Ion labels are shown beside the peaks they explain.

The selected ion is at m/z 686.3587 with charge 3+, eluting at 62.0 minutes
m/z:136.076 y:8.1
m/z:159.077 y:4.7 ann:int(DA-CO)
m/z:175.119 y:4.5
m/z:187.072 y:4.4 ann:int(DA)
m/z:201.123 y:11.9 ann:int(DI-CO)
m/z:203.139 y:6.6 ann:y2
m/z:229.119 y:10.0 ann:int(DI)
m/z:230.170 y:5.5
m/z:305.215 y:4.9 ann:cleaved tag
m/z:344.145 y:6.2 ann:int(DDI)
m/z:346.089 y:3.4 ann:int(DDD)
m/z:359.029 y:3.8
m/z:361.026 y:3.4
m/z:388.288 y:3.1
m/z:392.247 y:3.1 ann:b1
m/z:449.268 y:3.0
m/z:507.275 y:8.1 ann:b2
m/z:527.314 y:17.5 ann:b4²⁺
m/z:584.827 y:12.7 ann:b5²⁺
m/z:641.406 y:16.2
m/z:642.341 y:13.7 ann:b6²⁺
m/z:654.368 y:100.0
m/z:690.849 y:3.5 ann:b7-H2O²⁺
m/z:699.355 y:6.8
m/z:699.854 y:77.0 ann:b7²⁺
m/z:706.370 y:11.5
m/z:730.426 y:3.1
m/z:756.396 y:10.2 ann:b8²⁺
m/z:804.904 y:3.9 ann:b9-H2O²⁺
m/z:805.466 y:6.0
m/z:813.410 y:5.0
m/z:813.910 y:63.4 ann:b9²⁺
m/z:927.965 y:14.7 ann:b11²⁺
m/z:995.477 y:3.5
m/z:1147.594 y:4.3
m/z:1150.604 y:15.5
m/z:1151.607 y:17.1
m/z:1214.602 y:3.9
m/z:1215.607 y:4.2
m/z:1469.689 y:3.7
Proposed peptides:
1) (tmtpro)-SDNK(tmtpro)DDDIDIDAI	99%
Modified residues: a TMTpro tag on the N-terminus and a TMTpro tag on K4
Precursor error: +4.1 ppm
Matched intensity: 55%
Cleavages seen: 9 of 12
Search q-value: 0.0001
From protein: Eukaryotic translation initiation factor 5 (Eif5, P59325)
Protein's organism: Mus musculus
Neutral mass: 2056.054 Da
Order not shown by the fragments: N3-K4, I10-D11, A12-I13

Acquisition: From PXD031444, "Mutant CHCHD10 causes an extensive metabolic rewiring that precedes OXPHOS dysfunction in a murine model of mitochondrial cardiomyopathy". The biological material was derived from Mus musculus. Sample conditions: material: heart. The proteins had been digested by trypsin. Fragment spectra were generated by HCD and measured on Orbitrap Fusion Lumos.